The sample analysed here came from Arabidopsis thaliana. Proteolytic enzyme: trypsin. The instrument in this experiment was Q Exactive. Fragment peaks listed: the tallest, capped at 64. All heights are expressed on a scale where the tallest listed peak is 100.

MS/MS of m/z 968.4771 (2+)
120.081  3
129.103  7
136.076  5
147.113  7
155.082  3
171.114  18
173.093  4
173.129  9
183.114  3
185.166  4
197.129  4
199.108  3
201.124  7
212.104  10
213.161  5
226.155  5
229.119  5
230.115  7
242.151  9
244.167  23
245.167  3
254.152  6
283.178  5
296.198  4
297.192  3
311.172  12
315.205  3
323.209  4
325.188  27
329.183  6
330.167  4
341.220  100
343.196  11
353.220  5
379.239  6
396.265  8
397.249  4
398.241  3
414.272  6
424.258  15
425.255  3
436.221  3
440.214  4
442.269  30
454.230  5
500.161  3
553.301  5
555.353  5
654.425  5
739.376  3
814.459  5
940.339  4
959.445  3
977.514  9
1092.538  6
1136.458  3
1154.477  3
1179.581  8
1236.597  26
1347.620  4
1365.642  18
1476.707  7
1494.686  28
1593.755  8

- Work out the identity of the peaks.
  147.113	y(1) +K
244.167	y(2) +P
341.220	y(3) +P
555.353	y(5) +IT
654.425	y(6) +V
814.459	y(7) +C[+57.0215]
977.514	y(8) +Y
1092.538	y(9) +D
1179.581	y(10) +S
1236.597	y(11) +G
1365.642	y(12) +E
1593.755	y(14) +VE
171.114	b(2) +LG
242.151	b(3) +A
343.196	b(4) +T
442.269	b(5) +V
959.445	b(10)
1494.686	b(14)
129.103	y(1)-18
226.155	y(2)-18
323.209	y(3)-18
1347.620	y(12)-18
325.188	b(4)-18
424.258	b(5)-18
553.301	b(6)-18
315.205	a(4)
414.272	a(5)
155.082	internal-AT-18
173.093	internal-AT
173.129	internal-TV-28
183.114	internal-TV-18
185.166	internal-VI-28
199.108	internal-TP
201.124	internal-TV
212.104	internal-GAT-18
213.161	internal-VI
229.119	internal-VE
230.115	internal-GAT
329.183	internal-GATV
330.167	internal-TVE
136.076	imm Y

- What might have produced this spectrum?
  LGATVEEGSDYC[+57.0215]VITPPK
Match confidence: 99%
Alternatives: n/a